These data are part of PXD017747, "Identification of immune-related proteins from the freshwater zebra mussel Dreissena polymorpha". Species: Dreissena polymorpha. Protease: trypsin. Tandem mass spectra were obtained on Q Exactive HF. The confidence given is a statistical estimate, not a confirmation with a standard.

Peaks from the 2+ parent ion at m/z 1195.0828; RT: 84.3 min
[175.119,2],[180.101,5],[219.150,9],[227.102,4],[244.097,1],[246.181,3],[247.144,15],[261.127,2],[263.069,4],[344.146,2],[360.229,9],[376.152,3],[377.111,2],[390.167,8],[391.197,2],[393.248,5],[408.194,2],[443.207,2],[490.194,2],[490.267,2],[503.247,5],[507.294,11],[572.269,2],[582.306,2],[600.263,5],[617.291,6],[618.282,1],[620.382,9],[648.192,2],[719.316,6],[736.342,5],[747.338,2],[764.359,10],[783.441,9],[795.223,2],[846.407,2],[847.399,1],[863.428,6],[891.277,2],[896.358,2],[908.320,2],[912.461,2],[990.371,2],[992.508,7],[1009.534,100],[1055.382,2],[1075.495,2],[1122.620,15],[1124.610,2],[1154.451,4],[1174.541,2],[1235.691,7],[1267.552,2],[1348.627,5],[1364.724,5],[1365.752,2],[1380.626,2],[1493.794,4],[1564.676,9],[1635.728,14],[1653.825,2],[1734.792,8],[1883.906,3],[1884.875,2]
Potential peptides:
#1 VFIM(+15.99)DNC(+57.02)EELIPEYLNFVK [very strong, 99%]
Chemical formula: C109H165N23O33S2 | Monoisotopic mass: 2388.1382 Da | Explained intensity: 73% | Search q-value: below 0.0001 | From protein: Histidine kinase/HSP90-like ATPase domain-containing protein (DPMN_094843, A0A9D4L5F0) | Organism: Dreissena polymorpha | Precursor neutral mass: 2388.151 Da | Order not fixed by the main ion series: V1-F2, M4-N6, P12-E13, V18-K19
Peak labels: 219.150 [a2], 227.102 [PE internal], 246.181 [y2], 247.144 [b2], 261.127 [IM(+15.99) internal], 263.069 [M(+15.99)D internal], 360.229 [b3], 376.152 [IM(+15.99)D internal], 377.111 [M(+15.99)DN internal], 390.167 [PEY internal], 391.197 [YLN internal], 393.248 [y3], 408.194 [FIM(+15.99) internal], 490.194 [IM(+15.99)DN internal], 490.267 [y4-NH3], 503.247 [IPEY internal], 507.294 [y4], 617.291 [PEYLN internal], 620.382 [y5], 719.316 [b6-NH3], 736.342 [b6], 764.359 [PEYLNF internal], 783.441 [y6], 896.358 [b7], 992.508 [y8-NH3], 1009.534 [y8], 1122.620 [y9], 1154.451 [b9], 1235.691 [y10], 1267.552 [b10], 1380.626 [b11], 1493.794 [y12], 1653.825 [y13]